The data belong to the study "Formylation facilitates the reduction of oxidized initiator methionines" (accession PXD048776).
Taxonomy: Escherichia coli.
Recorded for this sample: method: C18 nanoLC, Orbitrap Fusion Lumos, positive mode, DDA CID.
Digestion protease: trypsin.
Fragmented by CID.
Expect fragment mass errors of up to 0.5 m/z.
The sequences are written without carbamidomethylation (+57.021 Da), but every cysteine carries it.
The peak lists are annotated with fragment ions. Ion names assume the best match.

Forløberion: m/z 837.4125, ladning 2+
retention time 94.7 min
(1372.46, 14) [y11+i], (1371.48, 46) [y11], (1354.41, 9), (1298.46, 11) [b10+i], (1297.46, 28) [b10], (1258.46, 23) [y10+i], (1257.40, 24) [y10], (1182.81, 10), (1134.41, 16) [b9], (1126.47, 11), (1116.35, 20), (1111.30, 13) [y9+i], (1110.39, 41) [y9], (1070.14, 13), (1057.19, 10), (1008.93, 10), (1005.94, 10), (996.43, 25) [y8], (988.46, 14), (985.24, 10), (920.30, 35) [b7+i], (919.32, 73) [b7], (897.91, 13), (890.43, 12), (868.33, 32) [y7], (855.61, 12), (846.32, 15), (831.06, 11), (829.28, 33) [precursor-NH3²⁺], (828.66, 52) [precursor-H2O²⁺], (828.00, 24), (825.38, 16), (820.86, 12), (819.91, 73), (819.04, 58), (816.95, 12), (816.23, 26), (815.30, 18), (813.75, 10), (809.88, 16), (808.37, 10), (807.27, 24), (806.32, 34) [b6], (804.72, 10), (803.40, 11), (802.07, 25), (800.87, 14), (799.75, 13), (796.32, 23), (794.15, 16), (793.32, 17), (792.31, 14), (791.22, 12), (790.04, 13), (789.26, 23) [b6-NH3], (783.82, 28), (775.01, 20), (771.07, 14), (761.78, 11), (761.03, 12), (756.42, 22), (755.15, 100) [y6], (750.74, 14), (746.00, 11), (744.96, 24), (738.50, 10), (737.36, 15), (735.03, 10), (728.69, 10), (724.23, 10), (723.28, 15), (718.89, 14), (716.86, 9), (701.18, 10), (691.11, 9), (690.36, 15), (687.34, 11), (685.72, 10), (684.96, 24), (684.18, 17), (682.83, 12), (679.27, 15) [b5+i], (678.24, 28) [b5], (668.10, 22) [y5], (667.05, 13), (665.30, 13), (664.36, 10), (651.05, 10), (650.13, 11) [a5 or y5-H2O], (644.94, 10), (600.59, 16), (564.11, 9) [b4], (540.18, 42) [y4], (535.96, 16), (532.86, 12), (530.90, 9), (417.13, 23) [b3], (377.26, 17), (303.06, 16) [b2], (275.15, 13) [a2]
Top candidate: (+26)-YLNFNQLSQYTEK
Assignment confidence: 90%
PTMs: an acetaldehyde adduct on the N-terminus
Precursor error: +0.5 ppm
Share of listed intensity explained: 41%
Bonds covered: 9 of 12
Taxon: Escherichia coli
Observed mass: 1672.810 Da
Residues whose order the peaks leave open: Y1-L2, T11-K13